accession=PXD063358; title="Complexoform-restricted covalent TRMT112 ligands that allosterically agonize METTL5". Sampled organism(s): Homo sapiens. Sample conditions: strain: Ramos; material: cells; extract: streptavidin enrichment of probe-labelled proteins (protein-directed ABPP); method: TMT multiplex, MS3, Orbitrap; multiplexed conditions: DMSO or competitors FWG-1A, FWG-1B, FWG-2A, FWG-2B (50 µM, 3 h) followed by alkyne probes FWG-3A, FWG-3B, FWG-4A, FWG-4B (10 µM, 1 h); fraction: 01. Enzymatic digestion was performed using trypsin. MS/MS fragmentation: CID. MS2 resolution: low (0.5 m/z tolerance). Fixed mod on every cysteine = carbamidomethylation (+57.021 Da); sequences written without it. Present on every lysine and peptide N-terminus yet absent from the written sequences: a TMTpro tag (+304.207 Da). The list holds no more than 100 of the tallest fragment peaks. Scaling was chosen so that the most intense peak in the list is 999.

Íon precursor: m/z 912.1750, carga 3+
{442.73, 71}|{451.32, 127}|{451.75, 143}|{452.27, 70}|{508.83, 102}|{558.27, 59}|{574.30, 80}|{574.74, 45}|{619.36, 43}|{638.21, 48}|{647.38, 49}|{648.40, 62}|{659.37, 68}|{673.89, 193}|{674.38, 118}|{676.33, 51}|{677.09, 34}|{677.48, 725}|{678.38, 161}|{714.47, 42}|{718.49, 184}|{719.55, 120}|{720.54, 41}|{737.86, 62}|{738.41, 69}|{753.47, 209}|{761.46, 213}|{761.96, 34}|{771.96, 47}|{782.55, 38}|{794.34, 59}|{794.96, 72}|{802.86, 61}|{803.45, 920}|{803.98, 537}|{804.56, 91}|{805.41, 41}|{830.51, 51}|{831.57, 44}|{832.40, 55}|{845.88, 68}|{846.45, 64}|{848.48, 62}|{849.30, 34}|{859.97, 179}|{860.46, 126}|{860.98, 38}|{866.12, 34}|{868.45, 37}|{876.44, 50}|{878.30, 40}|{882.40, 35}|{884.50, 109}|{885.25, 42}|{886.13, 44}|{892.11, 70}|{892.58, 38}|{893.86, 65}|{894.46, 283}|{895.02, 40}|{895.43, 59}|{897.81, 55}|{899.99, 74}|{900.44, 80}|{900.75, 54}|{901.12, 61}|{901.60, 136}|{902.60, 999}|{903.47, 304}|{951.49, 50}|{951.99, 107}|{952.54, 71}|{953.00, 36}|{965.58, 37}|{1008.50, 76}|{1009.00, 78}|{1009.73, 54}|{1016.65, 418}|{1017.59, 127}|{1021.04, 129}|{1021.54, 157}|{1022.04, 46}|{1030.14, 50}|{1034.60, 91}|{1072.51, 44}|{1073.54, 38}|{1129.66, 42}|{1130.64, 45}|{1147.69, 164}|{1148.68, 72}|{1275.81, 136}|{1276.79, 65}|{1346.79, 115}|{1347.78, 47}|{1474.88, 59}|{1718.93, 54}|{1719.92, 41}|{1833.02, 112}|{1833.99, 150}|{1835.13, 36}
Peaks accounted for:
ion	m/z
y1	451.32
y3	677.48
y5	902.60
y5++	451.75
y6	1016.65
y6++	508.83
b3	648.40
b4	761.46
b5	848.48
b6	1034.60
b7	1147.69
b8	1275.81
b9	1346.79
b9++	673.89
b10	1474.88
b11++	803.45
b12	1718.93
b12++	859.97
b13	1833.02
b14++	965.58
y5-H2O	884.50
b5-H2O	830.51
y3 M+1	678.38
b5 M+1	849.30
y5 M+1	903.47
y6 M+1	1017.59
b7 M+1	1148.68
b8 M+1	1276.79
b9 M+1	1347.78
b12 M+1	1719.92
b13 M+1	1833.99
Ranking:
- ETLISWLQAQMLNPQPEK (confidence 99%)
Mods: only the fixed ones; Chemical formula: C111[13C]14H202N26[15N]4O35S; Calculated mass: 2733.5021 Da; Error: +0.4 ppm; Explained intensity: 54%; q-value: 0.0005; Protein's organism: Homo sapiens; Observed mass: 2733.503 Da; Order taken from the database: E1-L3, P16-E17